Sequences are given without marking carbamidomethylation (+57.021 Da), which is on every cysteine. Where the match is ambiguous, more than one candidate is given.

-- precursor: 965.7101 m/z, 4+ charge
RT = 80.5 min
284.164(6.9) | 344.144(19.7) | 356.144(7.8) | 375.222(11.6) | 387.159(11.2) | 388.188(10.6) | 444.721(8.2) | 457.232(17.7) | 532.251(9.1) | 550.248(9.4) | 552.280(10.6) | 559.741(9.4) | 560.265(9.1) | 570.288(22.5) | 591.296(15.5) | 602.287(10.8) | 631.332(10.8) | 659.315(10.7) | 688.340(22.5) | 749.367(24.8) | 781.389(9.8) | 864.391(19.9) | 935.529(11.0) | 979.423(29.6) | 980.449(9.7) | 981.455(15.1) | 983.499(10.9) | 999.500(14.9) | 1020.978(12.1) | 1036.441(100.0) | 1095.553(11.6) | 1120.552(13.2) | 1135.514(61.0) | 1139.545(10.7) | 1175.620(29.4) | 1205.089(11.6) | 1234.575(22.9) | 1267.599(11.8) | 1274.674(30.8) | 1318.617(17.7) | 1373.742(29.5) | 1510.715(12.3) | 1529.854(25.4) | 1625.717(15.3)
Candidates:
  TTNASIAQTIFDMCRPTLEEQFAVVGDDGTTDLDK - high
Chemical formula: C163H259N43O61S2
Calculated monoisotopic mass: 3858.7928 Da
Precursor mass error: +4.8 ppm
Share of listed intensity explained: 45%
Bond coverage: 9 of 34
Precursor neutral mass: 3858.811 Da
Order not shown by the fragments: T1-A4, S5-A23, G29-T30, T31-D32, L33-K35
Peak assignments:
284.164(6.9) (?) | 344.144(19.7) (int DLD) | 356.144(7.8) (?) | 375.222(11.6) (y3) | 387.159(11.2) (?) | 388.188(10.6) (b4) | 444.721(8.2) (?) | 457.232(17.7) (?) | 532.251(9.1) (?) | 550.248(9.4) (?) | 552.280(10.6) (?) | 559.741(9.4) (y11-NH3++) | 560.265(9.1) (?) | 570.288(22.5) (b6-H2O) | 591.296(15.5) (y5) | 602.287(10.8) (?) | 631.332(10.8) (?) | 659.315(10.7) (?) | 688.340(22.5) (?) | 749.367(24.8) (y7) | 781.389(9.8) (?) | 864.391(19.9) (y8) | 935.529(11.0) (?) | 979.423(29.6) (y9) | 980.449(9.7) (?) | 981.455(15.1) (?) | 983.499(10.9) (b10-H2O) | 999.500(14.9) (?) | 1020.978(12.1) (?) | 1036.441(100.0) (y10) | 1095.553(11.6) (?) | 1120.552(13.2) (?) | 1135.514(61.0) (y11) | 1139.545(10.7) (?) | 1175.620(29.4) (?) | 1205.089(11.6) (?) | 1234.575(22.9) (y12) | 1267.599(11.8) (?) | 1274.674(30.8) (?) | 1318.617(17.7) (?) | 1373.742(29.5) (?) | 1510.715(12.3) (?) | 1529.854(25.4) (?) | 1625.717(15.3) (?)

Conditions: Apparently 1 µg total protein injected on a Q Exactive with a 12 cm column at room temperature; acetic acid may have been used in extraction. The protease here was trypsin. Precursor fragmentation: HCD.